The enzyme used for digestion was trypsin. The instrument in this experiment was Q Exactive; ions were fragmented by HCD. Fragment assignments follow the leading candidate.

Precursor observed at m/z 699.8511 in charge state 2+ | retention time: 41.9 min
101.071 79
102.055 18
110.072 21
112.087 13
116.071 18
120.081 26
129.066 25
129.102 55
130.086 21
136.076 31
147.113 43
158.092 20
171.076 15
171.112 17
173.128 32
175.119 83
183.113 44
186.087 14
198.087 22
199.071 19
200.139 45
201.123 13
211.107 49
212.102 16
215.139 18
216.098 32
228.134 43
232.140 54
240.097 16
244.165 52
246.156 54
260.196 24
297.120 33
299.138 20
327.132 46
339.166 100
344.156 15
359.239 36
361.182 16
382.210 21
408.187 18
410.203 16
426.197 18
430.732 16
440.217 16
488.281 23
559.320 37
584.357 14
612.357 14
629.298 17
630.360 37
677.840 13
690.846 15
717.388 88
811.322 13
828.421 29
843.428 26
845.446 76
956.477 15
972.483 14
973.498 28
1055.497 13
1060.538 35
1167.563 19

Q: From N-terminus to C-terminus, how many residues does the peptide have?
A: Residues: 12.

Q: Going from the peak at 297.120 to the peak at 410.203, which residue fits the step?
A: Observed difference: 113.083. Matching residue: leucine or isoleucine (L/I). Residue mass: 113.084.

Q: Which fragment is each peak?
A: 175.119 (y1 +R); 232.140 (y2 +G); 361.182 (y3 +E); 430.732 (y7^2); 240.097 (b2 +(-17.03)-QQ); 297.120 (b3 +G); 410.203 (b4 +L); 1167.563 (b10); 158.092 (y1-NH3); 344.156 (y3-NH3); 629.298 (y5-NH3); 843.428 (y7-NH3); 212.102 (a2); 382.210 (a4); 690.846 (precursor-H2O^2); 101.071 (Q immonium); 102.055 (E immonium); 112.087 (R-NH3 immonium)

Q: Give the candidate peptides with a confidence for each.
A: (-17.03)-QQGLETIREEGR
ID confidence: near certain